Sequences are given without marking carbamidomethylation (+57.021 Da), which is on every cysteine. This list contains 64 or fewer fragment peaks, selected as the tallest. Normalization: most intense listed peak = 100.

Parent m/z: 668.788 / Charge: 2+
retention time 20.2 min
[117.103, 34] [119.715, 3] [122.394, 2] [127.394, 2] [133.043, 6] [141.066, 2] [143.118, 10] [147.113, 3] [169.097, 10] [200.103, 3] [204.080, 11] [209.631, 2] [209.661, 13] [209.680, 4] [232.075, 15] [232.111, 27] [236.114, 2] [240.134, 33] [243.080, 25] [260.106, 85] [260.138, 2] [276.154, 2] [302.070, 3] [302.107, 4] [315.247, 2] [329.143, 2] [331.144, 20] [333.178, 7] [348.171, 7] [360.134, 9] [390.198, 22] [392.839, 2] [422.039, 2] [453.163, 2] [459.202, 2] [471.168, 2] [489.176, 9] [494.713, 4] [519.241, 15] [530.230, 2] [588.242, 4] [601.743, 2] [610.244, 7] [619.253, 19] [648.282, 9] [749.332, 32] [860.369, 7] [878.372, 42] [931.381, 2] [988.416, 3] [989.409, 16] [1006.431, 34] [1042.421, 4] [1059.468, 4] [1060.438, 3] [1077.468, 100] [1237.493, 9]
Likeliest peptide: VCAQETEEGGEK
Assignment confidence: firm
Modifications: only the fixed ones
Bond coverage: 11 of 11
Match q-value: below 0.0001
Residues the ladder does not order: none
Peaks accounted for: immonium C(cam) (133.04), y1 (147.11), internal-AQ (200.10), internal-CA-CO (204.08), internal-CA (232.08), a2 (232.11), b2 (260.11), y2 (276.15), internal-AQE (329.14), b3 (331.14), y3 (333.18), internal-CAQ (360.13), y4 (390.20), b4 (459.20), internal-CAQE (489.18), y9-H2O 2+ (494.71), y5 (519.24), y10-H2O 2+ (530.23), b5 (588.24), y11-H2O 2+ (610.24), y11 2+ (619.25), y6 (648.28), y7 (749.33), y8-H2O (860.37), y8 (878.37), y9-H2O (988.42), y9-NH3 (989.41), y9 (1006.43), y10-H2O (1059.47), y10-NH3 (1060.44), y10 (1077.47), y11 (1237.49)

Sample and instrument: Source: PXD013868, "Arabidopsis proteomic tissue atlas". Source species: Arabidopsis thaliana. Sample conditions: strain: Columbia-0; genotype: wild type. Digestion: trypsin. Fragmentation: HCD; instrument: Q Exactive HF.